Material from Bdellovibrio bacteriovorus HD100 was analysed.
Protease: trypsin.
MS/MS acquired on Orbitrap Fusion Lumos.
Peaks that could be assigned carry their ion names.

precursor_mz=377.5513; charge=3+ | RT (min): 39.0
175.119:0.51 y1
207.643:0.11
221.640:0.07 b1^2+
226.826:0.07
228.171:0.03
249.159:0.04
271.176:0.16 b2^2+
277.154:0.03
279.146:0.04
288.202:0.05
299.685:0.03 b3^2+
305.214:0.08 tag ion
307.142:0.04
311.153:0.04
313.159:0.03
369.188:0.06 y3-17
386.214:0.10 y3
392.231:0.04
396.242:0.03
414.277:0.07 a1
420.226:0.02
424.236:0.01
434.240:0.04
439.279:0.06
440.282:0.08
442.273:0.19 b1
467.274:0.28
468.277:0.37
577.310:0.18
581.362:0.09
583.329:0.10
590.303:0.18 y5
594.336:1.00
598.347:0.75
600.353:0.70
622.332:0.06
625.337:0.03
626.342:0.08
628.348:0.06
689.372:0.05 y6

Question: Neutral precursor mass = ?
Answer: Neutral mass: 1129.632 Da; formula: (m/z − 1.00728) × 3.

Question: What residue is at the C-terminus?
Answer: Arginine, written R.

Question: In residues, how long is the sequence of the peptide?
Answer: Residue count: 7.

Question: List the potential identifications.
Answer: [TMTpro]-HVGFPNR (confidence 95%)

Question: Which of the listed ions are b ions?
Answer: b1, b2 and b3.

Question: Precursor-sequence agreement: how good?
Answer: Using the theoretical m/z of 377.5512, one obtains an error of +0.3 ppm.

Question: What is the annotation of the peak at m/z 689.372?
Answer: Peak m/z 689.372 -> y6: the last 6 residues (VGFPNR), charge 1+.

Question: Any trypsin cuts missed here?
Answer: No missed sites.